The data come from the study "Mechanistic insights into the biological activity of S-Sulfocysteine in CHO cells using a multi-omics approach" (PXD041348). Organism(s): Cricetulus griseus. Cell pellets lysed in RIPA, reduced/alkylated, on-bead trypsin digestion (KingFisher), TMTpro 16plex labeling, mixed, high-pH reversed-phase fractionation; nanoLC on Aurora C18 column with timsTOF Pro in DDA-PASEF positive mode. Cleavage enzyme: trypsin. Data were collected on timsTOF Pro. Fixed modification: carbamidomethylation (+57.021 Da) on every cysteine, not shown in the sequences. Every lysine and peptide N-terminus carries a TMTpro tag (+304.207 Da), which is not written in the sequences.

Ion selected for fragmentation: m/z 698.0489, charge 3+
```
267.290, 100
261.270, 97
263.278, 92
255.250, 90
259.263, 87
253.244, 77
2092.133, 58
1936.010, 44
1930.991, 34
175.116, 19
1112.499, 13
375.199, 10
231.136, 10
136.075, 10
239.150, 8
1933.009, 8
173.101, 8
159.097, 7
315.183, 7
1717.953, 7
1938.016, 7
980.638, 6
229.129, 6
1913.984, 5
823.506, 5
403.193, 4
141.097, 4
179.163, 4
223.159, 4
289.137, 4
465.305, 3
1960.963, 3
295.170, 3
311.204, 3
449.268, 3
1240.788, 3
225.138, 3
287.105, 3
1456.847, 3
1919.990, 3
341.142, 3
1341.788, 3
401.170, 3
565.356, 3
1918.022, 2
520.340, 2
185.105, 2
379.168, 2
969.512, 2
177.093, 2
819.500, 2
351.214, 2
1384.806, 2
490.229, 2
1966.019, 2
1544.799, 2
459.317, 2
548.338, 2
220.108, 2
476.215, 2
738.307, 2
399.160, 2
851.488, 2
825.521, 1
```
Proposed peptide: GSVKPYTNFDAER, medium, 75%
Observed mass: 2091.125 Da
Ion assignments:
  2092.133 parent
  175.116 y1
  1112.499 y9
  375.199 y3
  136.075 immonium Y
  1717.953 b10
  980.638 b4
  449.268 b2
  1341.788 b7
  1918.022 b12
  520.340 a3
  490.229 y4
  1544.799 y10
  548.338 b3